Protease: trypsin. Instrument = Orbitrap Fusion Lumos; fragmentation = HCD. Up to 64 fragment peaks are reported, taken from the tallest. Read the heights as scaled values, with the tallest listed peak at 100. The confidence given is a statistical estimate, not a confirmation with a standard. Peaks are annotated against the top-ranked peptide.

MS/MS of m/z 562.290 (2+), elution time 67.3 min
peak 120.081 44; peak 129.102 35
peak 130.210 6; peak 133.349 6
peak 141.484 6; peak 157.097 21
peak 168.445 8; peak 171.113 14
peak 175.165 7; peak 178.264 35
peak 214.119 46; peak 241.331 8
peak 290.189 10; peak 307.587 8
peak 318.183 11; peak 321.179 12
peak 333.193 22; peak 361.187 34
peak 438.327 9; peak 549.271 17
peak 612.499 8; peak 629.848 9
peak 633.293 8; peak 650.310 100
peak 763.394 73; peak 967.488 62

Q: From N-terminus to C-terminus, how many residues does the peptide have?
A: Length: 10 residues.

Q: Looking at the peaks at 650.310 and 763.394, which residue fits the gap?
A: That is a gap of 113.084, so it matches leucine or isoleucine (L/I) (residue mass 113.084).

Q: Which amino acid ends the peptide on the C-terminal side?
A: Residue: lysine (K).

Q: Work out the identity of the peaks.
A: {"imm F": 120.08, "a1": 129.10, "b1": 157.10, "b2": 214.12, "internal-GFI": 318.18, "y3": 321.18, "a3": 333.19, "b3": 361.19, "y5": 549.27, "y6-NH3": 633.29, "y6": 650.31, "y7": 763.39, "y9": 967.49}

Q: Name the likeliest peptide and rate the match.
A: (+43.01)-LGFITNNSSK
Posterior probability: 90%

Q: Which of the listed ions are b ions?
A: b1, b2 and b3.

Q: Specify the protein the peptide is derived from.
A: Glycerol-3-phosphate phosphatase (Pgp, Q8CHP8), residues 63 to 72.

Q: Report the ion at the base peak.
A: m/z 650.310 represents y6, namely the last 6 residues (TNNSSK), charge 1+.